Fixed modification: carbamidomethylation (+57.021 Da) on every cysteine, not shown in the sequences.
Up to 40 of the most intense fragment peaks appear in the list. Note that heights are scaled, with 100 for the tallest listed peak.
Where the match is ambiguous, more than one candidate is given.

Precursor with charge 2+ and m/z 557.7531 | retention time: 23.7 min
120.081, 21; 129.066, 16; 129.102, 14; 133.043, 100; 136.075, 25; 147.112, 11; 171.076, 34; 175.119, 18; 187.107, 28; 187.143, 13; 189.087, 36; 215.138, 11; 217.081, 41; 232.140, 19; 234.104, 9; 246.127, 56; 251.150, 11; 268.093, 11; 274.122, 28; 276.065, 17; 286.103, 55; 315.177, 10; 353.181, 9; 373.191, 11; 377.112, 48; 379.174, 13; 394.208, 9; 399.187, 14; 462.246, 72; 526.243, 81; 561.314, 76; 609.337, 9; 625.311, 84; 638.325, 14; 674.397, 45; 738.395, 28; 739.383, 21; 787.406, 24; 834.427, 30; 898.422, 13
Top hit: TDCLVFM[Oxidation]GR (prob. 0.99)
PTMs: oxidation on M7
Chemical formula: C46H75N13O15S2
Calculated mass: 1113.4947 Da
Intensity explained: 63%
Bonds covered: 7 of 8
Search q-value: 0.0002
Observed mass: 1113.492 Da
Matched peaks:
* 175.119 = y1
* 232.140 = y2
* 379.174 = y3
* 526.243 = y4
* 625.311 = y5
* 738.395 = y6
* 898.422 = y7
* 217.081 = b2
* 377.112 = b3
* 315.177 = y3-CH4SO
* 462.246 = y4-CH4SO
* 561.314 = y5-CH4SO
* 674.397 = y6-CH4SO
* 834.427 = y7-CH4SO
* 189.087 = a2
* 373.191 = CLV internal
* 120.081 = immonium F
* 133.043 = immonium C(cam)

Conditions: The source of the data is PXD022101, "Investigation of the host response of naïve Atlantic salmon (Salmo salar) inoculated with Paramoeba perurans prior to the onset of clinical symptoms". Biological source: Salmo salar. Recorded for this sample: material: blood serum. Digested with trypsin. Instrument = Q Exactive; fragmentation = HCD.